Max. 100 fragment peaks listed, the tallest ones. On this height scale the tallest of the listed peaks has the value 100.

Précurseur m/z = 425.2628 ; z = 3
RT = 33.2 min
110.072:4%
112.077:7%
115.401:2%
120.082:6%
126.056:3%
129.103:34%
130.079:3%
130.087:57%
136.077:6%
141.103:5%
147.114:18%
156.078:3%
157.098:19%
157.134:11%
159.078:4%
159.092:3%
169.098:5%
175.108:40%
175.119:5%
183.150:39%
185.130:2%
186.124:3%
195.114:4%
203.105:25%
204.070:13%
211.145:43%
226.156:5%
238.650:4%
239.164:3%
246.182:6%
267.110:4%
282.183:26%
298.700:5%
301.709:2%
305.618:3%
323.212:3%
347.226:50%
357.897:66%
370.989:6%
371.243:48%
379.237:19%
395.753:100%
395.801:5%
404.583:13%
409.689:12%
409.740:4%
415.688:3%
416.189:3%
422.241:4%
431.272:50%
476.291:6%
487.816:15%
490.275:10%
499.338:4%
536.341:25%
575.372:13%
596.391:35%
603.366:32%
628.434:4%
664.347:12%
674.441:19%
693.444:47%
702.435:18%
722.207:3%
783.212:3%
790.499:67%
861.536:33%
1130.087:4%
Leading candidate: TTPLAPPPKPVR - almost certain, 99%
Formula: C59H100N16O15; Bond coverage: 9 of 11; Source protein: RalBP1-associated Eps domain-containing protein 1 (REPS1, Q96D71); Protein positions: 693-704; Taxon: Homo sapiens
Marked peaks: internal AP-28 (141.10); internal LA-28 (157.13); internal AP (169.10); a2 (175.11); y1 (175.12); internal PL-28 (183.15); internal LA (185.13); y3^2 (186.12); internal PP (195.11); b2 (203.11); internal PL (211.15); internal PK (226.16); internal PLA (282.18); y5^2 (298.70); internal PPK (323.21); y6^2 (347.23); y10^3 (357.90); y3 (371.24); internal PLAP (379.24); y7^2 (395.75); y8^2 (431.27); internal PLAPP (476.29); y9^2 (487.82); y4 (499.34); y10^2 (536.34); y5 (596.39); y6 (693.44); y7 (790.50); y8 (861.54)

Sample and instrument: Sampled organism(s): Homo sapiens. Frag. method: HCD.